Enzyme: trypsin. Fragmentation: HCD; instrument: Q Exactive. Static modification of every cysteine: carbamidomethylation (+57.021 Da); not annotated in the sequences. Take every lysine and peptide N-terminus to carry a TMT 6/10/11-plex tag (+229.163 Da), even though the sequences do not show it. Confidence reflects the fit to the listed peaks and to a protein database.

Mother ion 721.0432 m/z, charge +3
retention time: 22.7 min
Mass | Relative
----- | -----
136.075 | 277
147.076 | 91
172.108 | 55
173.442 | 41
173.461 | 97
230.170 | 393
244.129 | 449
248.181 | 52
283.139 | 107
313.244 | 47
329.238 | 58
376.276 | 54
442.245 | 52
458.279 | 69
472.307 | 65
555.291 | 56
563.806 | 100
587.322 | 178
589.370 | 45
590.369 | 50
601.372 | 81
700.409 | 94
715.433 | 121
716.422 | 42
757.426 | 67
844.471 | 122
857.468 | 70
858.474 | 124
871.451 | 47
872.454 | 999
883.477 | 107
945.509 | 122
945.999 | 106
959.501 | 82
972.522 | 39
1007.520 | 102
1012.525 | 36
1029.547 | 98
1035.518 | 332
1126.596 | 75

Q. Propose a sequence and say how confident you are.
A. VEELGDYPGQENKPQ, secure, 99%

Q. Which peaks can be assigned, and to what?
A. {"147.08": "y1", "244.13": "y2", "715.43": "y4", "844.47": "y5", "972.52": "y6", "1029.55": "y7", "1126.60": "y8", "563.81": "y8(2+)", "329.24": "b1", "458.28": "b2", "587.32": "b3", "700.41": "b4", "757.43": "b5", "872.45": "b6", "1035.52": "b7", "959.50": "b13(2+)", "1012.53": "y7-NH3", "555.29": "y8-NH3(2+)", "1007.52": "a7", "283.14": "internal-PGQ", "472.31": "internal-NK", "883.48": "internal-PGQENK", "136.08": "imm. Y", "230.17": "intact tag"}